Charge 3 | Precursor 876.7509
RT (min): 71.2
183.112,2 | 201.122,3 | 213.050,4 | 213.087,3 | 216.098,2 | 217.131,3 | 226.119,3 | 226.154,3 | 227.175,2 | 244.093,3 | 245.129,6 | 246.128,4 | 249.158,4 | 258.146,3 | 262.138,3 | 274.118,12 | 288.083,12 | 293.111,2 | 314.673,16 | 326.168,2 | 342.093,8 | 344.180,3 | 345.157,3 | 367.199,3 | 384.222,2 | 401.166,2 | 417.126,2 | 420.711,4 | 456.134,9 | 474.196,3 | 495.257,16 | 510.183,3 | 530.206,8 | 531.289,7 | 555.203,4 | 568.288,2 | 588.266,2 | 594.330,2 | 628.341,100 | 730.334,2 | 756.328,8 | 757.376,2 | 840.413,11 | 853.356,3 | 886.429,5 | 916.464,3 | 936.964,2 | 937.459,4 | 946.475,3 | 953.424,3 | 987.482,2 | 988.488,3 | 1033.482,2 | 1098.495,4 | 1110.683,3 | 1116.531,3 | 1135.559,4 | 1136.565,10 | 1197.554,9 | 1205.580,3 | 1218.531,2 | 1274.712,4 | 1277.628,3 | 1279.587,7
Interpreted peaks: [(213.087, "int(PD)"), (217.131, "int(FP-CO)"), (226.119, "int(PQ)"), (245.129, "int(FP)"), (246.128, "a(2)"), (274.118, "b(2)"), (293.111, "int(YE)"), (314.673, "y(6)++"), (345.157, "b(3)"), (367.199, "int(PPTA)"), (420.711, "y(8)++"), (474.196, "b(4)"), (495.257, "int(PPTAQ)"), (531.289, "y(5)"), (628.341, "y(6)"), (756.328, "b(7)"), (840.413, "y(8)"), (936.964, "y(17)++"), (937.459, "y(17)++ M+1"), (987.482, "y(9)"), (988.488, "y(9) M+1"), (1033.482, "b(10)-H2O"), (1116.531, "y(10)"), (1279.587, "y(11)")]
Best match: SWAEGPQPPTAQVYEFPDPPTSAR [90%]
PTMs: none
Elemental formula: C119H170N30O38
Calculated monoisotopic mass: 2627.2292 Da
Precursor mass error: +0.6 ppm
Intensity explained: 60%
Bonds covered: 10 of 23
Observed mass: 2627.231 Da
Stretches of unproven order: S1-W2, G5-Q7, P8-V13, P17-D18, P20-R24

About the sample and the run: Source species: Homo sapiens. The sample: clinical group: rheumatoid arthritis; material: CD19+ B cells; treatment: tocilizumab; time: 4 months; method: LC-MS/MS Q Exactive. Protease used: trypsin. Fragmentation used: HCD.